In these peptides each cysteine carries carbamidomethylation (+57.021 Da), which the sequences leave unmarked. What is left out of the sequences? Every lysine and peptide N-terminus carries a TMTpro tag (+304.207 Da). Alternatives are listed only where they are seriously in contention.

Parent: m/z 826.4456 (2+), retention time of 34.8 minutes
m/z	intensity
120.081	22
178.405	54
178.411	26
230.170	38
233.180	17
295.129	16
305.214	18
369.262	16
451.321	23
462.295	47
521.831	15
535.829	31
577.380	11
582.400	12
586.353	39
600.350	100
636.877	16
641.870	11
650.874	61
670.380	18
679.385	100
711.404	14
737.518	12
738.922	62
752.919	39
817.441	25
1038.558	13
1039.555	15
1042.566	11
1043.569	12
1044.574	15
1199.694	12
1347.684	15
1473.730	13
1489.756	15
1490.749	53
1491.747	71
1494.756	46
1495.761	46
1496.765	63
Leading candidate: KGEFETGFE
Match probability: 0.99
Competing matches: none close
Elemental formula: C63[13C]14H116N12[15N]4O23
Monoisotopic mass: 1650.8750 Da
Share of listed intensity explained: 37%
Bond coverage: 6 of 8
Termini: one end was not made by the enzyme
Explained peaks: 120.081 -> imm. F, 295.129 -> y2, 305.214 -> whole tag, 535.829 -> b4^2, 600.350 -> b5^2, 641.870 -> b6-H2O^2, 650.874 -> b6^2, 670.380 -> b7-H2O^2, 679.385 -> b7^2, 737.518 -> b1, 752.919 -> b8^2, 817.441 -> parent-H2O^2, 1199.694 -> b5

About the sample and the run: Species: Homo sapiens. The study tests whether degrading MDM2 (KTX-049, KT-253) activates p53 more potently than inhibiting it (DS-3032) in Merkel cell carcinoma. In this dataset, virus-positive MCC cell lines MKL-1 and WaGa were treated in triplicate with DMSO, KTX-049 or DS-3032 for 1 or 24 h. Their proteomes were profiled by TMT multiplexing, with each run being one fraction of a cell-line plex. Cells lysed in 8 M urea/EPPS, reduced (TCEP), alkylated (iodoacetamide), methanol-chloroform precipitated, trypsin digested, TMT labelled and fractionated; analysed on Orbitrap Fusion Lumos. Digestion was done with trypsin. MS instrument: Orbitrap Fusion Lumos | fragmentation: HCD.